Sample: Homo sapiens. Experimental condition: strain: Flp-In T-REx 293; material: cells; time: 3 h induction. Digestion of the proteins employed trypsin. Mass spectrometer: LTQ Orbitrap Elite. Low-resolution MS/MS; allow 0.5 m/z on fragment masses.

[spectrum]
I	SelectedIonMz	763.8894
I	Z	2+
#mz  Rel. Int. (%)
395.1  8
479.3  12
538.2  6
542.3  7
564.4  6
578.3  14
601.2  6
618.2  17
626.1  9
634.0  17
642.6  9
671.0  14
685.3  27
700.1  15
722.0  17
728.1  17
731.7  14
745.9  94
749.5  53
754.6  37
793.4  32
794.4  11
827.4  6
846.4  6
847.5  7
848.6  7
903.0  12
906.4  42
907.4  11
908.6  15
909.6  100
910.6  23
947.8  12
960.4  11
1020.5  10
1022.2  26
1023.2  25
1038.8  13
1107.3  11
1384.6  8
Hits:
#1 ELDMEPYTVAGVAK(+4.03) 0.60
Explained peaks:
* 601.2 = b5-NH3
* 618.2 = b5
* 634.0 = y12-H2O++
* 754.6 = precursor-H2O++
* 909.6 = y9
* 910.6 = y9 isotope
* 1020.5 = y10-H2O
* 1038.8 = y10